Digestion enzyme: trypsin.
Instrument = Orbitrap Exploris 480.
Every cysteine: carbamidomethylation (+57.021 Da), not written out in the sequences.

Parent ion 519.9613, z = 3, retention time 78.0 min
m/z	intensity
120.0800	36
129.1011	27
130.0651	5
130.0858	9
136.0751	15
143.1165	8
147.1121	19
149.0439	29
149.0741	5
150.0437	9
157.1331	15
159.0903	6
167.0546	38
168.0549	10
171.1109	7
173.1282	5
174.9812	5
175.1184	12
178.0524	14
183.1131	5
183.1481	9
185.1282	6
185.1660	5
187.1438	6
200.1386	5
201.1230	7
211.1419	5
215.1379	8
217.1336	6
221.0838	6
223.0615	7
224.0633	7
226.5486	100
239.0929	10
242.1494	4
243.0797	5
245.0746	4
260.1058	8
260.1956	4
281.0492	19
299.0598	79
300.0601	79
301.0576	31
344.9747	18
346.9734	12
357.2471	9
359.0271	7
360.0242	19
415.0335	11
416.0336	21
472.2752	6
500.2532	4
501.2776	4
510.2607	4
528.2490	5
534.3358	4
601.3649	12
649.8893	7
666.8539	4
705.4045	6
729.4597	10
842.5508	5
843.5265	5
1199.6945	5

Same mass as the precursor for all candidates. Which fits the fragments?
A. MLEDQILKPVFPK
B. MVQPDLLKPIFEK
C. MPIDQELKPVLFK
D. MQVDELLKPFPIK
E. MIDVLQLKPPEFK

Option D. b and y ions that find a matching peak: 1 for A, 2 for B, 1 for C, 9 for D and 1 for E.

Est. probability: 99%
Ion assignments:
- immonium F, 120.0800
- y1-H2O+, 129.1011
- y1-NH3+, 130.0858
- y1+, 147.1121
- b2-NH3+, 243.0797
- b2+, 260.1058
- y2+, 260.1956
- y3+, 357.2471
- y9-NH3++, 534.3358
- y5+, 601.3649
- y11++, 649.8893
- y12-NH3++, 705.4045
- y6+, 729.4597
- y7+, 842.5508
- y10+, 1199.6945